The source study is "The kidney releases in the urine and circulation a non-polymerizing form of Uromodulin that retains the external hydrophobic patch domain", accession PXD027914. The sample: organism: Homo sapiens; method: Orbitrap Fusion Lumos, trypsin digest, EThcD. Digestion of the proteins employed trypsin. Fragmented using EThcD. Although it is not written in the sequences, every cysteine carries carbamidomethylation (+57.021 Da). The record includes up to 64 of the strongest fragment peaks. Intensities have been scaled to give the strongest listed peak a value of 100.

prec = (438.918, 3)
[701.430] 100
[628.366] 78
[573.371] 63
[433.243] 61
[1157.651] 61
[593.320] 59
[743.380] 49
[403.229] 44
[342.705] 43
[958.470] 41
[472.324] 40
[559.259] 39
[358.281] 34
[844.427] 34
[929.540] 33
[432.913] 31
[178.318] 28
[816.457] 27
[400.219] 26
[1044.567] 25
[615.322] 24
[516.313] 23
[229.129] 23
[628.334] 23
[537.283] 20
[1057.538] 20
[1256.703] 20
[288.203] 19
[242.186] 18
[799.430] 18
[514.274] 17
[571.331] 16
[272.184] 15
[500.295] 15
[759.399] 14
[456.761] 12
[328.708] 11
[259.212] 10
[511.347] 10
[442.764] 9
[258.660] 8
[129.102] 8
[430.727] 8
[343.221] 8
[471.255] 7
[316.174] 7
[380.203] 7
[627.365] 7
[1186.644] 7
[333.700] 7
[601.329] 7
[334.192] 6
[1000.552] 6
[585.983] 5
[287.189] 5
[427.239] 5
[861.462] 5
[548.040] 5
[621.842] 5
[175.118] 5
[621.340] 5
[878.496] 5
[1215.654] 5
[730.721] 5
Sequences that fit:
1. LKVNTQDIDLR (99%)
Elemental formula: C56H99N17O19 | Calculated monoisotopic mass: 1313.7303 Da | Explained intensity: 76% | Bond coverage: 10 of 10 | Neutral mass: 1313.732 Da | Order not shown by the fragments: none
What each peak is:
[701.430] 100 "c6"
[628.366] 78 "unknown"
[573.371] 63 "c5"
[433.243] 61 "precursor-NH3+++"
[1157.651] 61 "c10"
[593.320] 59 "z10++"
[743.380] 49 "z6"
[403.229] 44 "y3"
[342.705] 43 "b6++"
[958.470] 41 "z8"
[472.324] 40 "c4"
[559.259] 39 "unknown"
[358.281] 34 "c3"
[844.427] 34 "z7"
[929.540] 33 "c8"
[432.913] 31 "precursor-H2O+++"
[178.318] 28 "unknown"
[816.457] 27 "c7"
[400.219] 26 "b7++"
[1044.567] 25 "c9"
[615.322] 24 "z5"
[516.313] 23 "y4"
[229.129] 23 "unknown"
[628.334] 23 "unknown"
[537.283] 20 "y9++"
[1057.538] 20 "z9"
[1256.703] 20 "unknown"
[288.203] 19 "y2"
[242.186] 18 "b2"
[799.430] 18 "b7"
[514.274] 17 "b9++"
[571.331] 16 "unknown"
[272.184] 15 "z2"
[500.295] 15 "z4"
[759.399] 14 "y6"
[456.761] 12 "b8++"
[328.708] 11 "unknown"
[259.212] 10 "c2"
[511.347] 10 "unknown"
[442.764] 9 "unknown"
[258.660] 8 "y4++"
[129.102] 8 "unknown"
[430.727] 8 "y7++"
[343.221] 8 "unknown"
[471.255] 7 "unknown"
[316.174] 7 "y5++"
[380.203] 7 "y6++"
[627.365] 7 "unknown"
[1186.644] 7 "z10+H"
[333.700] 7 "b6-H2O++"
[601.329] 7 "y10++"
[334.192] 6 "b6-NH3++"
[1000.552] 6 "unknown"
[585.983] 5 "unknown"
[287.189] 5 "c5++"
[427.239] 5 "unknown"
[861.462] 5 "unknown"
[548.040] 5 "unknown"
[621.842] 5 "unknown"
[175.118] 5 "y1"
[621.340] 5 "unknown"
[878.496] 5 "unknown"
[1215.654] 5 "unknown"
[730.721] 5 "unknown"